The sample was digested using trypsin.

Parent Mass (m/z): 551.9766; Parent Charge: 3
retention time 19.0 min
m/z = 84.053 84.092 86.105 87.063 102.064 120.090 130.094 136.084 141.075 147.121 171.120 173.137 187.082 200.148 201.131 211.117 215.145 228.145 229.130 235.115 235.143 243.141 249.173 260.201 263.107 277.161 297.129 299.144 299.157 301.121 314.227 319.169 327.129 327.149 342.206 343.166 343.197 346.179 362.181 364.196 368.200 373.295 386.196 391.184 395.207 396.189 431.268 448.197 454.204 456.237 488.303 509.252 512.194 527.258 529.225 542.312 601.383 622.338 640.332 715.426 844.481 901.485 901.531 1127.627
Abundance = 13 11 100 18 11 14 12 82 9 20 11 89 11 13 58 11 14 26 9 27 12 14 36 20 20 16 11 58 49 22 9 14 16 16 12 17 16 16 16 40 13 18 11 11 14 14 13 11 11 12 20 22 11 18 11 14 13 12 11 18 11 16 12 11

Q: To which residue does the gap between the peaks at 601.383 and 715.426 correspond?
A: Gap of 114.043 observed, consistent with residue mass 114.043 for asparagine (N).

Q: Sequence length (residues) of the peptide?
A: 14 residues in total.

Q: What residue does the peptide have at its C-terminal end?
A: Lysine (K)

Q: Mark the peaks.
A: {"y2 +LK": 260.201, "y3 +L": 373.295, "y4 +D": 488.303, "y5 +L": 601.383, "y6 +N": 715.426, "y7 +E": 844.481, "y8 +G": 901.485, "y10 +LL": 1127.627, "b2 +SI": 201.131, "b3 +Y": 364.196, "b4 +Y": 527.258, "b5 +L": 640.332, "b3-H2O": 346.179, "b4-H2O": 509.252, "b5-H2O": 622.338, "int(LDL)": 342.206, "int(NLD)": 343.166}

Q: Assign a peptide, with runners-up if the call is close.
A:
1) SIYYLLGENLDLLK (99%)